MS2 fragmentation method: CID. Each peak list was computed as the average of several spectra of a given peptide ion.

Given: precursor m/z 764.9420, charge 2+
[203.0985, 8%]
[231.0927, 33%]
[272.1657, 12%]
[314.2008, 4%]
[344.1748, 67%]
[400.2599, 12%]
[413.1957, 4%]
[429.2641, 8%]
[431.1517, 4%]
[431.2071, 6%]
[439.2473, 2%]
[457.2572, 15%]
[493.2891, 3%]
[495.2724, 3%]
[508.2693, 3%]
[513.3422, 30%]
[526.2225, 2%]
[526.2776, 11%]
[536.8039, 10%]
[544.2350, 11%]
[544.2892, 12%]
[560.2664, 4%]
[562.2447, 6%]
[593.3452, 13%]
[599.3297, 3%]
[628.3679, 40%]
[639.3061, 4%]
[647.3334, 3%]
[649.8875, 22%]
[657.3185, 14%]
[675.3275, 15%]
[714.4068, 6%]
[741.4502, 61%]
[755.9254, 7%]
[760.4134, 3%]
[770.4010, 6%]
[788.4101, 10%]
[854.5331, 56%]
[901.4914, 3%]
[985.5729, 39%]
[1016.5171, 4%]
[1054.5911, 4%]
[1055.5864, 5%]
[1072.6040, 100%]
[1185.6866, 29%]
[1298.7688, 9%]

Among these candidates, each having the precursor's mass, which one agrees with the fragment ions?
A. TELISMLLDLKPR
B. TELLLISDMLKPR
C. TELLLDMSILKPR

A, sequence TELISMLLDLKPR. Matches among the b and y ions: 23 for A, 14 for B and 14 for C.

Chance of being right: 99%
Matched peaks:
m/z 272.1657: y2
m/z 400.2599: y3
m/z 513.3422: y4
m/z 628.3679: y5
m/z 741.4502: y6
m/z 854.5331: y7
m/z 985.5729: y8
m/z 493.2891: y8^2
m/z 1072.6040: y9
m/z 536.8039: y9^2
m/z 1185.6866: y10
m/z 593.3452: y10^2
m/z 1298.7688: y11
m/z 649.8875: y11^2
m/z 714.4068: y12^2
m/z 231.0927: b2
m/z 344.1748: b3
m/z 457.2572: b4
m/z 544.2892: b5
m/z 675.3275: b6
m/z 788.4101: b7
m/z 901.4914: b8
m/z 1016.5171: b9
m/z 1054.5911: y9-18
m/z 439.2473: b4-18
m/z 526.2776: b5-18
m/z 657.3185: b6-18
m/z 770.4010: b7-18
m/z 203.0985: a2
m/z 429.2641: a4
m/z 647.3334: a6
m/z 760.4134: a7
m/z 755.9254: prec-18^2
m/z 314.2008: int LIS
m/z 1055.5864: y9-18 iso1